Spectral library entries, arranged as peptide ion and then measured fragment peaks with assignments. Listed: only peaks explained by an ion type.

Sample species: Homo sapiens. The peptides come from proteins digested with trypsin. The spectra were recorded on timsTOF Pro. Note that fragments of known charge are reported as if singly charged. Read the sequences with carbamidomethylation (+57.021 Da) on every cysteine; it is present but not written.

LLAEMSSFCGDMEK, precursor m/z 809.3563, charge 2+
mz[227.173] = 142 <b2>
mz[298.209] = 141 <b3>
mz[427.251] = 206 <b4>
mz[445.214] = 123 <internal-LAEM>
mz[579.240] = 190 <y5>
mz[739.273] = 234 <y6>
mz[886.350] = 167 <y7>
mz[973.377] = 388 <y8>
mz[1060.413] = 999 <y9>
mz[1191.456] = 644 <y10>
mz[1320.495] = 222 <y11>
mz[1373.520] = 99 <y12-H2O>
mz[1391.545] = 151 <y12>
Chance of being right: 0.90

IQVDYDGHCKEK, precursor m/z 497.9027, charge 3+
mz[276.157] = 110 <y2>
mz[379.681] = 160 <y6++>
mz[437.202] = 121 <y7++>
mz[547.253] = 76 <y4-NH3>
mz[608.774] = 85 <b10++>
mz[616.773] = 78 <y10-H2O++>
mz[701.342] = 130 <y5>
mz[758.359] = 178 <y6>
mz[873.400] = 101 <y7>
mz[1036.452] = 181 <y8>
mz[1151.475] = 575 <y9>
mz[1250.549] = 999 <y10>
mz[1361.592] = 868 <y11-NH3>
mz[1378.599] = 707 <y11>
Chance of being right: 0.99

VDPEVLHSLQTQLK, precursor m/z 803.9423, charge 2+
mz[326.170] = 65 <internal-PEV>
mz[413.200] = 56 <a4>
mz[439.258] = 67 <internal-PEVL>
mz[441.198] = 195 <b4>
mz[489.304] = 45 <y4>
mz[540.265] = 114 <b5>
mz[625.357] = 84 <a6>
mz[653.354] = 139 <b6>
mz[790.405] = 71 <b7>
mz[817.484] = 219 <y7>
mz[954.538] = 145 <y8>
mz[955.541] = 167 <y8 isotope>
mz[1374.777] = 138 <y12-H2O>
mz[1392.784] = 999 <y12>
mz[1507.802] = 71 <y13>
mz[1606.879] = 683 <p>
Chance of being right: 0.99